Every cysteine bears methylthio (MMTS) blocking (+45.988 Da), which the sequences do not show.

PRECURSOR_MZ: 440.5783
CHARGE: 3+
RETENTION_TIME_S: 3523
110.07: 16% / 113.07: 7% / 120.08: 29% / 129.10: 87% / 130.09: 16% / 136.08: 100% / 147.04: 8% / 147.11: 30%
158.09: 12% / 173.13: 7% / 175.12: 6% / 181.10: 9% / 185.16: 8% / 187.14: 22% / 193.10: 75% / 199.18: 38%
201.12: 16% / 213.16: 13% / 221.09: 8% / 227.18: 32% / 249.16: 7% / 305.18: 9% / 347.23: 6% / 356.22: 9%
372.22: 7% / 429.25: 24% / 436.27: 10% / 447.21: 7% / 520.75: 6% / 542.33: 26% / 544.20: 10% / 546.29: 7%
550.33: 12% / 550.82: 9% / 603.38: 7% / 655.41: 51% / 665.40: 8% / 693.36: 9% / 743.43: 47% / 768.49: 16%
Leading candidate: GYDLKPDAISIK (90%)
Modified residues: none; Formula: C60H98N14O19; Mass error: -0.1 ppm; Share of listed intensity explained: 48%; Backbone bonds with an ion: 5 of 11; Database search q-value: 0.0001; Neutral mass: 1318.713 Da
Peak identities: 129.10: y1-H2O | 130.09: y1-NH3 | 136.08: immonium Y | 147.11: y1 | 193.10: a2 | 221.09: b2 | 347.23: y3 | 372.22: y7(2+) | 436.27: y8(2+) | 550.33: y10(2+) | 743.43: y7

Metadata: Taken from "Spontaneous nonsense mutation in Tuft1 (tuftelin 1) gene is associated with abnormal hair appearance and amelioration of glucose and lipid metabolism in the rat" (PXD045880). The sample was sourced from Rattus norvegicus. Sample conditions: strain: BXH6 recombinant inbred; material: liver; genotype: Tuft1 nonsense mutant. Cleavage enzyme: trypsin. The peptide ions were fragmented by HCD; the mass spectrometer was Orbitrap Exploris 480.